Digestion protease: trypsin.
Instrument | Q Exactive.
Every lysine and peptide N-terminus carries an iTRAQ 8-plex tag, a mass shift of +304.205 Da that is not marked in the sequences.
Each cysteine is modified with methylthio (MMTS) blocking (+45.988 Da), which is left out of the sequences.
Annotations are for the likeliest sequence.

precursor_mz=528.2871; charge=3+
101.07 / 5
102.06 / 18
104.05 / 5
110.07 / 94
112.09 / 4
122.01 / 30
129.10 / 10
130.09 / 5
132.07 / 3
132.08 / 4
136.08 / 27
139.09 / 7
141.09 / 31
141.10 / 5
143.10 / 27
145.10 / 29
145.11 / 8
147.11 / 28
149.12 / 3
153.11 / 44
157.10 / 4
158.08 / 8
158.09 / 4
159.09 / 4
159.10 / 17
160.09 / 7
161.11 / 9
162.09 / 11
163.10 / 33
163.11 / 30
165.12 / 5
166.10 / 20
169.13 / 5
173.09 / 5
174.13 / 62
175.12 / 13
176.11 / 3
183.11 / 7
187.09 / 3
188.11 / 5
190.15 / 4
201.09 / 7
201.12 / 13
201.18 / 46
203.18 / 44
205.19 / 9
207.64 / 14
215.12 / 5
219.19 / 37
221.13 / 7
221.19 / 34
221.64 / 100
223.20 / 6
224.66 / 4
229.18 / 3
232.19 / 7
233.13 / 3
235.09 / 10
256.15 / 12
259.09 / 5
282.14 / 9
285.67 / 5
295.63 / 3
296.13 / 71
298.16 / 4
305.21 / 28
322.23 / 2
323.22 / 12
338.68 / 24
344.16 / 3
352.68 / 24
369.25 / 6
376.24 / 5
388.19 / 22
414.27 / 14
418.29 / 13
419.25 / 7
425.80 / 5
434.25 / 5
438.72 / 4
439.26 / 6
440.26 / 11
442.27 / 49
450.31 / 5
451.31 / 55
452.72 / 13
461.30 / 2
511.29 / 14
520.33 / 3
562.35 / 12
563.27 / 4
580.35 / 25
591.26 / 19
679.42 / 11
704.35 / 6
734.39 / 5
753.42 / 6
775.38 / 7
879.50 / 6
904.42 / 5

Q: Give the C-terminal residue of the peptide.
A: The residue is lysine (K).

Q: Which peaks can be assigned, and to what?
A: 451.31 (y1 +K) | 580.35 (y2 +E) | 679.42 (y3 +V) | 879.50 (y5 +AE) | 442.27 (b1 +H) | 221.64 (b1++) | 591.26 (b2 +C) | 296.13 (b2++) | 704.35 (b3 +I) | 352.68 (b3++) | 775.38 (b4 +A) | 388.19 (b4++) | 904.42 (b5 +E) | 452.72 (b5++) | 562.35 (y2-H2O) | 414.27 (a1) | 563.27 (a2) | 102.06 (imm. E) | 110.07 (imm. H) | 305.21 (whole tag)

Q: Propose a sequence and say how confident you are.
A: HCIAEVEK [high]

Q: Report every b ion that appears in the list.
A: b1, b2, b3, b4 and b5.

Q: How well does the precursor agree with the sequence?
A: The computed m/z is 528.2896; the error is therefore -4.7 ppm.

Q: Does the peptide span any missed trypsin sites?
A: No site was missed.